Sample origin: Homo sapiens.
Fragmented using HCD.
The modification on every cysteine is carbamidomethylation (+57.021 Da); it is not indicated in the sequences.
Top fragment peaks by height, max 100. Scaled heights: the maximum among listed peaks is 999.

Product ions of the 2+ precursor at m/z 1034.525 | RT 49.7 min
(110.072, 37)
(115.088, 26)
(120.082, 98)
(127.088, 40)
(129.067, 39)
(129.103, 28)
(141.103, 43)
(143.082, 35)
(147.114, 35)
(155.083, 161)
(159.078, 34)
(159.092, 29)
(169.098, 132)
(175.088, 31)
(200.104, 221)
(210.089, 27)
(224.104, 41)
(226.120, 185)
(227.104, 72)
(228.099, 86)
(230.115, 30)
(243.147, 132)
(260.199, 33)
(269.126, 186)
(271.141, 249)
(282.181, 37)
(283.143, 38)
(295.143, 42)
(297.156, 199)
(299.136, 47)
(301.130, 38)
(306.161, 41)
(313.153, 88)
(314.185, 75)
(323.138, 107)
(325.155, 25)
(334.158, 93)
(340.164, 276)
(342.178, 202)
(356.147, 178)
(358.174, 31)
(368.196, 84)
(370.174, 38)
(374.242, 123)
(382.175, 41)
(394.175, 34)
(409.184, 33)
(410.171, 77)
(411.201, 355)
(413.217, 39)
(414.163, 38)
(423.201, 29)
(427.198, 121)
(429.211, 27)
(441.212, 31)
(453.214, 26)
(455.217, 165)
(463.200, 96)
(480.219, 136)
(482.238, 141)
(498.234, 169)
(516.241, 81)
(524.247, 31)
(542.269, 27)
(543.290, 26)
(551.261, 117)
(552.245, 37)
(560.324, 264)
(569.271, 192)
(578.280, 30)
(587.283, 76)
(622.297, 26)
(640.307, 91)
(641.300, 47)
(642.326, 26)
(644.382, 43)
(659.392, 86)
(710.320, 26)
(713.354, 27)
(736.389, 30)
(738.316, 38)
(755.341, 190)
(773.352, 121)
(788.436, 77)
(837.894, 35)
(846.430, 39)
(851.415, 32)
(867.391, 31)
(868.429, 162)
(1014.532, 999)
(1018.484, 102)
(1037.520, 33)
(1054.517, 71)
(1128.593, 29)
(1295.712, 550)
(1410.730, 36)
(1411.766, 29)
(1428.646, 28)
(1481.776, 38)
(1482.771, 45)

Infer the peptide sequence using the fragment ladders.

From precursor m/z 1034.525 and charge 2+, the neutral mass comes to 2067.035 Da.

From the C-terminus, the y series, with water plus one proton (19.018) as its origin:
y1 147.114: +128.096 = K
y2 260.199: +113.085 = L/I
y3 374.242: +114.043 = N
y4 560.324: +186.082 = W
y5 659.392: +99.068 = V
y6 788.436: +129.044 = E
y8 1014.532: +226.096 = a gap that could be E + P
y ion 1295.712: +281.180 = residues not identified by this step
y ion 1410.730: +115.018 = D
y ion 1481.776: +71.046 = A
Last y ion to whole peptide (MH+): 586.27 = residues not identified by this step

From the N-terminus, the b series, with one proton (1.007) as its origin:
b ion 129.067: +128.060 = a gap that could be Q, or A + G
b ion 200.104: +71.037 = A
b ion 271.141: +71.037 = A
b ion 342.178: +71.037 = A
b ion 429.211: +87.033 = S
b ion 516.241: +87.030 = S
b ion 587.283: +71.042 = A
b ion 773.352: +186.069 = a gap that could be W, or A + D, or E + G
b ion 1054.517: +281.165 = residues not identified by this step

Result: [128.060]AAASSAAD[281.165][226.096]EVWNLK, incomplete where a mass is shown. L is written for L/I.

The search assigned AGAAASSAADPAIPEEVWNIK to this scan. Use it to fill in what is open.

The gap of 128.060 is AG, calculated 128.059.
The gap of 281.165 is PAI, calculated 281.174.
The gap of 226.096 is PE, calculated 226.095.
The peptide's calculated mass is 2067.027 Da.

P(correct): 0.99
Identified fragments: 147.114 y1 +K, 260.199 y2 +I, 374.242 y3 +N, 560.324 y4 +W, 659.392 y5 +V, 788.436 y6 +E, 1014.532 y8 +PE, 1295.712 y11 +PAI, 1410.730 y12 +D, 1481.776 y13 +A, 129.067 b2 +AG, 200.104 b3 +A, 271.141 b4 +A, 342.178 b5 +A, 429.211 b6 +S, 516.241 b7 +S, 587.283 b8 +A, 773.352 b10 +AD, 1054.517 b13 +PAI, 129.103 y1-H2O, 411.201 b6-H2O, 498.234 b7-H2O, 569.271 b8-H2O, 640.307 b9-H2O, 755.341 b10-H2O, 243.147 a4, 314.185 a5, 115.088 internal AA-CO, 141.103 internal PA-CO, 143.082 internal AA, 159.078 internal AS, 169.098 internal PA, 227.104 internal PE, 230.115 internal AAS, 282.181 internal PAI, 301.130 internal WN, 356.147 internal PEE, 455.217 internal PEEV, 641.300 internal PEEVW, 159.092 immonium W, 1482.771 y13 iso1